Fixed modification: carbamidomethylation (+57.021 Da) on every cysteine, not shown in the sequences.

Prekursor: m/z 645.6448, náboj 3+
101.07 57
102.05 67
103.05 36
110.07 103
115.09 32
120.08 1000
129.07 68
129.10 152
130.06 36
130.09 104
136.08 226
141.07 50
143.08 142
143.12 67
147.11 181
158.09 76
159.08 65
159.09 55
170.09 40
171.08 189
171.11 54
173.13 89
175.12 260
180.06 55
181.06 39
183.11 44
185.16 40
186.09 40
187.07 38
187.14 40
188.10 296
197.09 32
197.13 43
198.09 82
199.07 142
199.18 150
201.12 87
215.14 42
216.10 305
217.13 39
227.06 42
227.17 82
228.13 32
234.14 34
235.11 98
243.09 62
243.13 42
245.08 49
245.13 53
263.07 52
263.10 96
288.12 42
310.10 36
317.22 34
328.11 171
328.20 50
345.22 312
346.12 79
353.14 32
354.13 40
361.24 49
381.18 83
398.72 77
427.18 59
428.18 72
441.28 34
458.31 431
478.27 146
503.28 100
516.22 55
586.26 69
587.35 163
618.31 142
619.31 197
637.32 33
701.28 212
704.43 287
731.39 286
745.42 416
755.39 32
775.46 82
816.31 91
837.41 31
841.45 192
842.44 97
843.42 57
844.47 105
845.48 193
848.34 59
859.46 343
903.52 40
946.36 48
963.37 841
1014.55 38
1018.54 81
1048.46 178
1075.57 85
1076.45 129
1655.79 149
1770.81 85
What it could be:
  FDNAREDDINTGEIGIR: 99%
Mods: none | Calculated mass: 1933.9130 Da | Precursor error: -0.2 ppm | Explained intensity: 54% | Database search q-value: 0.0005 | Order not shown by the fragments: F1-D2, N3-D7, T11-G12, G15-I16
Explained peaks:
m/z 102.05: E immonium
m/z 120.08: F immonium
m/z 141.07: internal TG-H2O
m/z 143.12: internal IG-CO
m/z 158.09: y1-NH3
m/z 159.08: internal TG
m/z 171.11: internal IG
m/z 175.12: y1
m/z 186.09: internal NA
m/z 187.07: internal GE
m/z 188.10: internal NT-CO
m/z 198.09: internal NT-H2O
m/z 215.14: internal EI-CO
m/z 216.10: internal NT
m/z 227.06: internal ED-H2O
m/z 228.13: internal IN
m/z 235.11: a2
m/z 243.13: internal EI
m/z 245.08: internal ED
m/z 263.10: b2
m/z 288.12: internal TGE
m/z 328.20: y3-NH3
m/z 345.22: y3
m/z 441.28: y4-NH3
m/z 458.31: y4
m/z 478.27: y9-NH3^2+
m/z 587.35: y5
m/z 745.42: y7
m/z 841.45: y8-H2O
m/z 842.44: y8-NH3
m/z 848.34: b7
m/z 859.46: y8
m/z 946.36: b8-NH3
m/z 963.37: b8
m/z 1048.46: a9
m/z 1076.45: b9
m/z 1655.79: y15-NH3
m/z 1770.81: y16-NH3

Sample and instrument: The enzyme used for digestion was trypsin. Acquisition was done on Q Exactive. These are deconvoluted peaks, so an ion of higher charge, the precursor included, can appear at its 1+ m/z.